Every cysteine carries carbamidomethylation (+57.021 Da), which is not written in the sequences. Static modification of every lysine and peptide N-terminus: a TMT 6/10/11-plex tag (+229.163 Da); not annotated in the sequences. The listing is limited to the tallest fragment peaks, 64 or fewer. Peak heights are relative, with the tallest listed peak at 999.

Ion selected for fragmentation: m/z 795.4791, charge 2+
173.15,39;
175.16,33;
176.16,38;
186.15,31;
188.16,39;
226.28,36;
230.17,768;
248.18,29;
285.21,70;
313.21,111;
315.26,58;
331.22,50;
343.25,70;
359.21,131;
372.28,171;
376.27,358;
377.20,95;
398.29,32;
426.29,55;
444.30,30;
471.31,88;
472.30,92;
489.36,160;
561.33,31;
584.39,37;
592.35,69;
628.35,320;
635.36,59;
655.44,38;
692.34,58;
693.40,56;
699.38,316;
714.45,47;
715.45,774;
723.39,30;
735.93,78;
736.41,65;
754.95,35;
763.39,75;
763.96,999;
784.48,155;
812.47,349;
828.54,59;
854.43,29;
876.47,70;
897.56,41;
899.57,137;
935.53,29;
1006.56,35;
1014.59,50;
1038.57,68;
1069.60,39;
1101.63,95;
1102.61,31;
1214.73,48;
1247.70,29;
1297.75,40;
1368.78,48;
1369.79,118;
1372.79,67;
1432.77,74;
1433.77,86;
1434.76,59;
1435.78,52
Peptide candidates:
#1 IQLAEITSEK (99%)
Mods: only the fixed ones
Precursor mass error: -0.3 ppm
Matched intensity: 26%
Bond coverage: 8 of 9
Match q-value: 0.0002
Taxon: Homo sapiens
Order taken from the database: S8-E9
Fragment ions: {"376.27": "y1+", "592.35": "y3+", "693.40": "y4+", "935.53": "y6+", "1006.56": "y7+", "1247.70": "y9+", "343.25": "b1+", "471.31": "b2+", "584.39": "b3+", "655.44": "b4+", "784.48": "b5+", "897.56": "b6+", "1101.63": "y8-H2O+", "1102.61": "y8-NH3+", "315.26": "a1+", "230.17": "intact tag"}

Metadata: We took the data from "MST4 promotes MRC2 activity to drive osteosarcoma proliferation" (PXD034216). Sample from Homo sapiens. The sample: strain: SaOS-2; material: osteosarcoma cells; tmt mix: MST4 overexpression and empty vector control, three replicates each. Proteins were cut into peptides with trypsin. Spectra were recorded on Orbitrap Fusion using HCD fragmentation.